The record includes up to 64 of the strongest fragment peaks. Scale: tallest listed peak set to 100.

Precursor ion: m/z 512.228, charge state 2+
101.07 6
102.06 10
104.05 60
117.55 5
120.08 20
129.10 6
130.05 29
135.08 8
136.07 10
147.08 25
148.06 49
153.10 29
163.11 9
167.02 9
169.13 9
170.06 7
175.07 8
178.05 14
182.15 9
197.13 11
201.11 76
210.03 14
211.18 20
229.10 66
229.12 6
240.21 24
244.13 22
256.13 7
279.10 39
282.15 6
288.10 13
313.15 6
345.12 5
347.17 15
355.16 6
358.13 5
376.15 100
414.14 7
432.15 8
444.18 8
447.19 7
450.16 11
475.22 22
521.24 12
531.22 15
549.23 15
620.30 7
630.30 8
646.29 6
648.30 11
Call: SSMSGVVPME, almost certain, 99%
Modifications: none
Elemental formula: C41H70N10O16S2
Theoretical neutral mass: 1022.4413 Da
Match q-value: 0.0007
Residues the ladder does not order: M3-G5
Fragment ions:
imm(E) 102.06
imm(M) 104.05
y1-H2O+ 130.05
a2+ 147.08
y1+ 148.06
internal VP-CO 169.13
b2+ 175.07
internal VP 197.13
internal PM-CO 201.11
internal PM 229.10
internal SGV 244.13
y2+ 279.10
b3-H2O+ 288.10
y3+ 376.15
b5-H2O+ 432.15
b5+ 450.16
y4+ 475.22
a6+ 521.24
b6-H2O+ 531.22
b6+ 549.23
b7-H2O+ 630.30
b7+ 648.30

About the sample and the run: Digest: trypsin. Run on Q Exactive, fragmented with HCD.